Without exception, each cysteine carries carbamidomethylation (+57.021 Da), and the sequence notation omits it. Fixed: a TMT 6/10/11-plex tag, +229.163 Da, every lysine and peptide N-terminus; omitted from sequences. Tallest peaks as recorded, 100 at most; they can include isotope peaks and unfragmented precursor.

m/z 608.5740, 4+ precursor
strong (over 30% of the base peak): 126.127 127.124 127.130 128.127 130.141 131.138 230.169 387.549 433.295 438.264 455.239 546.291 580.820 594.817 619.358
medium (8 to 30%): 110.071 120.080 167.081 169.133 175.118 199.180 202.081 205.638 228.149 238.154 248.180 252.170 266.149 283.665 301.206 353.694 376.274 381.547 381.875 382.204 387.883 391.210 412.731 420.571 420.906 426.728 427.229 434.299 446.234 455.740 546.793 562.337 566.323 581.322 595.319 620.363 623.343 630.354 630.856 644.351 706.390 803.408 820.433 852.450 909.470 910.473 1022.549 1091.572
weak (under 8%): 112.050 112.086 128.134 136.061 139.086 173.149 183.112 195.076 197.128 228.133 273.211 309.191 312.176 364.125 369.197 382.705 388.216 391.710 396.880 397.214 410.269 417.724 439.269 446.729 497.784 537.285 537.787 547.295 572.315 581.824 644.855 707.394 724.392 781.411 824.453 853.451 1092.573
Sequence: AHQGTGAGIS(ph)PVILNSGEGK [99%]
Mods: phosphorylation on S10 | Share of listed intensity explained: 76% | From protein: mRNA-decapping enzyme 1B (DCP1B, Q8IZD4) | Position in protein: 138-157 | Neutral mass: 2430.267 Da | Order not shown by the fragments: S10-L14
Matched peaks:
y1: 376.274
y2: 433.295
y3: 562.337
y4: 619.358
y5: 706.390
y6: 820.433
b1: 301.206
b2: 438.264
b3: 566.323
b3²⁺: 283.665
b4: 623.343
b4²⁺: 312.176
b5: 724.392
b6: 781.411
b6²⁺: 391.210
b7: 852.450
b7²⁺: 426.728
b8: 909.470
b8²⁺: 455.239
b9: 1022.549
y6-NH3: 803.408
b6-H2O²⁺: 382.204
b7-H2O²⁺: 417.724
b8-H2O²⁺: 446.234
b8-NH3²⁺: 446.729
b10-H3PO4: 1091.572
b10-H3PO4²⁺: 546.291
b11-H3PO4²⁺: 594.817
b12-H3PO4²⁺: 644.351
a1: 273.211
a2: 410.269
a7: 824.453
internal PV-CO: 169.133
internal PV: 197.128
internal NS: 202.081
internal LN: 228.133
internal S(ph)PV: 364.125
immonium H: 110.071
tag ion: 230.169
reporter: 126.127
reporter: 127.124
reporter: 127.130
reporter: 128.127
reporter: 128.134
reporter: 130.141
reporter: 131.138
b6-H2O²⁺ iso1: 382.705
b6²⁺ iso1: 391.710
b7²⁺ iso1: 427.229
y2 iso1: 434.299
b2 iso1: 439.269
b8²⁺ iso1: 455.740
b10-H3PO4²⁺ iso1: 546.793
b10-H3PO4²⁺ iso2: 547.295
b11-H3PO4²⁺ iso1: 595.319
y4 iso1: 620.363
b12-H3PO4²⁺ iso1: 644.855
y5 iso1: 707.394
b7 iso1: 853.451
b8 iso1: 910.473
b10-H3PO4 iso1: 1092.573

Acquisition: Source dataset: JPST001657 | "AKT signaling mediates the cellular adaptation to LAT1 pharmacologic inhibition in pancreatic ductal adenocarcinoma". Source organism: Homo sapiens. Proteins were cut into peptides with trypsin. MS used: Q Exactive.